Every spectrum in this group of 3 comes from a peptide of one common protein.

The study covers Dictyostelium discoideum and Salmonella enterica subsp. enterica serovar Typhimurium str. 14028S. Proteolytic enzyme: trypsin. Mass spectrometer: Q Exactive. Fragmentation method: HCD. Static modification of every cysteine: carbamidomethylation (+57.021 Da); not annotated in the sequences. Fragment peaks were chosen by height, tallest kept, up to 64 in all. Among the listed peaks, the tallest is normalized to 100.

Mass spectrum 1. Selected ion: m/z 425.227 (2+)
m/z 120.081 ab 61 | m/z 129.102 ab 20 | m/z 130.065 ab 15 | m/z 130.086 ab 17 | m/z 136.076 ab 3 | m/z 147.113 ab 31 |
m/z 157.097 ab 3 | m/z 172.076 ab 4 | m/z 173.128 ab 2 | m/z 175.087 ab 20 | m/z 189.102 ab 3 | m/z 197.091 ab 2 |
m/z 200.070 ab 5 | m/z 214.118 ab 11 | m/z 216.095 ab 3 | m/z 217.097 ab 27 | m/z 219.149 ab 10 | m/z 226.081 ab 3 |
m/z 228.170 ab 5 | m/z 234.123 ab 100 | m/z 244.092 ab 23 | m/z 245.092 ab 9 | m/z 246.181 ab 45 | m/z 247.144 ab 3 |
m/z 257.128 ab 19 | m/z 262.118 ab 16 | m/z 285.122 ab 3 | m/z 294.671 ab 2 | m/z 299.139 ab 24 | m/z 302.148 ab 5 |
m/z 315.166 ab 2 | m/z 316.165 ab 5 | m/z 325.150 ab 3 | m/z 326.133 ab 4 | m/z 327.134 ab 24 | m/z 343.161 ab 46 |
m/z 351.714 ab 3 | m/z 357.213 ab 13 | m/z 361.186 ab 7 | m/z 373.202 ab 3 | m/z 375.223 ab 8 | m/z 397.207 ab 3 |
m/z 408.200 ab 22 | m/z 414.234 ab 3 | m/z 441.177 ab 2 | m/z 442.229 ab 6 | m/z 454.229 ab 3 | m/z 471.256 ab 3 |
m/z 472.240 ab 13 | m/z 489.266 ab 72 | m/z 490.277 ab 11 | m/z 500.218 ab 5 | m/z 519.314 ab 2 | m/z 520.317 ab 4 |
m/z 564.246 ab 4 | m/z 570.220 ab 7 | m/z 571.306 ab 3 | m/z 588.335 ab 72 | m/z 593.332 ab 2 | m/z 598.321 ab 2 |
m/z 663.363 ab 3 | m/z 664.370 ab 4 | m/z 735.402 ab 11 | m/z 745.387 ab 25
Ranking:
* NFVNEVK, probability 99%
Annotated peaks: y1 147.11, y2 246.18, y3 375.22, y4 489.27, y5 588.34, y5++ 294.67, y6 735.40, b2 262.12, b3 361.19, y1-H2O 129.10, y1-NH3 130.09, y2-H2O 228.17, y3-H2O 357.21, y4-H2O 471.26, y4-NH3 472.24, y5-NH3 571.31, b2-NH3 245.09, a2 234.12, int. VN 214.12, int. NE-CO 216.10, int. FV-CO 219.15, int. NE-H2O 226.08, int. NE 244.09, int. FV 247.14, int. VNE-H2O 325.15, int. VNE 343.16, int. VNEV 442.23, F immonium 120.08

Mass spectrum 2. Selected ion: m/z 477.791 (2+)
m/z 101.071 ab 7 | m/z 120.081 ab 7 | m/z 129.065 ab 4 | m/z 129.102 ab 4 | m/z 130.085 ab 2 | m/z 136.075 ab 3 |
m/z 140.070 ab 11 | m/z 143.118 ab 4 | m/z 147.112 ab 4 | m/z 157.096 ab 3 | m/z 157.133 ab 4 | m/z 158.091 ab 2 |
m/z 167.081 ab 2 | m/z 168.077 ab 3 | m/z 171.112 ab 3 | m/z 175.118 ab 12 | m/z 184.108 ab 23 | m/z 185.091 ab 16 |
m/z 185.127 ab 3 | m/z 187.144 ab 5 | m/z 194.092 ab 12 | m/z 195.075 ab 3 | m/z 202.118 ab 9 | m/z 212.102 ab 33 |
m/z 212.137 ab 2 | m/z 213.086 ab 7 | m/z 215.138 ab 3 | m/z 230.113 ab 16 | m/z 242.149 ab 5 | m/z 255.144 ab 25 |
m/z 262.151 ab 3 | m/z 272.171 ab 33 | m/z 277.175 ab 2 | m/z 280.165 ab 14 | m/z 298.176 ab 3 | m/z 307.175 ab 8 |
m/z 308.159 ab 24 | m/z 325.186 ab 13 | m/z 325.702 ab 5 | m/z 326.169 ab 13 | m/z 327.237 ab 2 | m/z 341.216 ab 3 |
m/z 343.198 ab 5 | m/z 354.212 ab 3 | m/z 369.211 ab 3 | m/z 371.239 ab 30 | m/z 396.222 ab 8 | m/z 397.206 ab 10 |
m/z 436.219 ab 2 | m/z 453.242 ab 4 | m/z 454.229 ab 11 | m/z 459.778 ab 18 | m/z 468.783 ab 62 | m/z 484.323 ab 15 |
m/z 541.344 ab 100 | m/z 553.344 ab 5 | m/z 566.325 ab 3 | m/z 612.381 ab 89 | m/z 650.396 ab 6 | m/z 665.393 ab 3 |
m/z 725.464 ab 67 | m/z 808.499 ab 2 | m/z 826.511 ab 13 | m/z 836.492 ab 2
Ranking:
* QTLAGIVPR, probability 99%
Annotated peaks: y1 175.12, y2 272.17, y3 371.24, y4 484.32, y5 541.34, y6 612.38, y7 725.46, y8 826.51, b2 230.11, b3 343.20, y1-NH3 158.09, y2-NH3 255.14, y3-NH3 354.21, y8-H2O 808.50, b2-H2O 212.10, b2-NH3 213.09, b3-H2O 325.19, b3-NH3 326.17, b4-H2O 396.22, b4-NH3 397.21, b5-H2O 453.24, b5-NH3 454.23, b6-H2O 566.33, b7-H2O 665.39, a1 101.07, a2 202.12, precursor-H2O++ 468.78, int. AG 129.07, int. GI-CO 143.12, int. LA-CO 157.13, int. GI 171.11, int. LA 185.13, int. TL-CO 187.14, int. TL 215.14, int. LAG 242.15, int. AGIV 341.22

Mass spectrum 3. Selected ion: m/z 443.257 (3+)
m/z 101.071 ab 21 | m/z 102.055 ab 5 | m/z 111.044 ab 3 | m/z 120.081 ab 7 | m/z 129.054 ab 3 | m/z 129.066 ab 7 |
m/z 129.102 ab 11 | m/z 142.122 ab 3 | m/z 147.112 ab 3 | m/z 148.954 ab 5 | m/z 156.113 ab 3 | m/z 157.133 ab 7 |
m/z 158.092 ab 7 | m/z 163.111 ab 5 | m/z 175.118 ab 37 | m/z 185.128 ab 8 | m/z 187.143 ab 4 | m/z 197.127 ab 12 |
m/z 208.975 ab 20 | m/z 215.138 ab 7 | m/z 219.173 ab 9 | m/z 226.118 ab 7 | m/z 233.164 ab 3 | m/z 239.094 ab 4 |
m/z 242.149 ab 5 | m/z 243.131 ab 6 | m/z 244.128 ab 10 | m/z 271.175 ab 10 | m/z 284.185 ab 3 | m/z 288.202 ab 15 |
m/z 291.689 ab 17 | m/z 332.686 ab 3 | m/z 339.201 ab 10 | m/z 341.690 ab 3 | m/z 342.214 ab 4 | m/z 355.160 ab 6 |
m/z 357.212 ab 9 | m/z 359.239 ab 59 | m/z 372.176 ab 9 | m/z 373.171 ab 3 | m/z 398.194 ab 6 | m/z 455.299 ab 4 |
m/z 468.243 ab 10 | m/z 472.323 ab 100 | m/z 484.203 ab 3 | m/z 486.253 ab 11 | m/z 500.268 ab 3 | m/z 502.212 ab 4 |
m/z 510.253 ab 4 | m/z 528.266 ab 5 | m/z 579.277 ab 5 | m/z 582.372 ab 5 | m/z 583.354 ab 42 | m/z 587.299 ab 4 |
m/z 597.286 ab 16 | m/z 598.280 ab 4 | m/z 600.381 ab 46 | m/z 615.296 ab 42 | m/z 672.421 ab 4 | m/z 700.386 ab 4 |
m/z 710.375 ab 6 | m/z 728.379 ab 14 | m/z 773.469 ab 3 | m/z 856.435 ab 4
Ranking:
* DKIEEIQLALR, probability 99%
Annotated peaks: y1 175.12, y2 288.20, y3 359.24, y4 472.32, y5 600.38, b2 244.13, b3 357.21, b4 486.25, b5 615.30, b6 728.38, b7 856.44, y1-NH3 158.09, y2-NH3 271.18, y3-NH3 342.21, y4-NH3 455.30, y5-NH3 583.35, b2-H2O 226.12, b3-H2O 339.20, b4-H2O 468.24, b5-H2O 597.29, b6-H2O 710.38, a5 587.30, a6 700.39, int. LA-CO 157.13, int. LA 185.13, int. IE-CO 215.14, int. IQ 242.15, int. IE 243.13, int. IEE 372.18, int. KIEE 500.27, Q immonium 101.07, E immonium 102.06

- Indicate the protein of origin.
  Vacuolar proton translocating ATPase 100 kDa subunit (vatM, Q54E04, Dictyostelium discoideum).

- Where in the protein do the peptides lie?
  NFVNEVK (54-60), QTLAGIVPR (295-303), DKIEEIQLALR (342-352).

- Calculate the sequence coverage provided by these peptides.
  That is 27 of 815 residues, so 3%.